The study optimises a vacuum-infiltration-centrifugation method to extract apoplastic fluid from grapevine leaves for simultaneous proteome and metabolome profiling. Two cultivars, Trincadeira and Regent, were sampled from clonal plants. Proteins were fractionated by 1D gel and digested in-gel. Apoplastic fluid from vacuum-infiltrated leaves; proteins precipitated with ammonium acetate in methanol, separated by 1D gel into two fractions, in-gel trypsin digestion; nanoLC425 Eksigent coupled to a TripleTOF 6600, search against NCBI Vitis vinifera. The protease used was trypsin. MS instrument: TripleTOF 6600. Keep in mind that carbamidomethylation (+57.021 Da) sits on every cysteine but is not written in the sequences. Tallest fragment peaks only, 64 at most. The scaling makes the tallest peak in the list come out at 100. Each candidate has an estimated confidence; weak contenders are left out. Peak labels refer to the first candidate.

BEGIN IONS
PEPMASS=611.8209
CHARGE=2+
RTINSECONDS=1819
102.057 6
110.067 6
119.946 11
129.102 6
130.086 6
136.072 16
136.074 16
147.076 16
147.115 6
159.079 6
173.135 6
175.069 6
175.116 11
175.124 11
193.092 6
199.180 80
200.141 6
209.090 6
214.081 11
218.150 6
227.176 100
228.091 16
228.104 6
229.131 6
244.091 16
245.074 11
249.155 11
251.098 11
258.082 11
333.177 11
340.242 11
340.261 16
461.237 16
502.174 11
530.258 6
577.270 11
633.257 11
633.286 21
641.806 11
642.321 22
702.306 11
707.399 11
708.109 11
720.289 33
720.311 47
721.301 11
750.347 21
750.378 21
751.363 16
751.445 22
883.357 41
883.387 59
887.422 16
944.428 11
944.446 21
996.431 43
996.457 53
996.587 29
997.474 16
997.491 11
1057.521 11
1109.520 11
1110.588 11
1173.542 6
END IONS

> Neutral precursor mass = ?
1221.627 Da, where the mass equals 2 times (m/z − 1.00728).

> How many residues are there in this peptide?
11 residues.

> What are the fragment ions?
  147.115 y1 +K
  218.150 y2 +A
  333.177 y3 +D
  461.237 y4 +Q
  633.286 y6 +GD
  720.311 y7 +S
  883.387 y8 +Y
  996.457 y9 +L
  227.176 b2 +IL
  340.261 b3 +L
  129.102 y1-H2O
  130.086 y1-NH3
  200.141 y2-H2O
  702.306 y7-H2O
  199.180 a2
  244.091 int. DQ
  251.098 int. YS
  136.074 immonium Y
  997.474 y9 isotope

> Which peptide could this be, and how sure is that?
ILLYSGDQDAK (confidence 0.99)

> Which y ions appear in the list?
y1, y2, y3, y4, y6, y7, y8 and y9.

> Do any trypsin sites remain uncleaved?
Count: 0.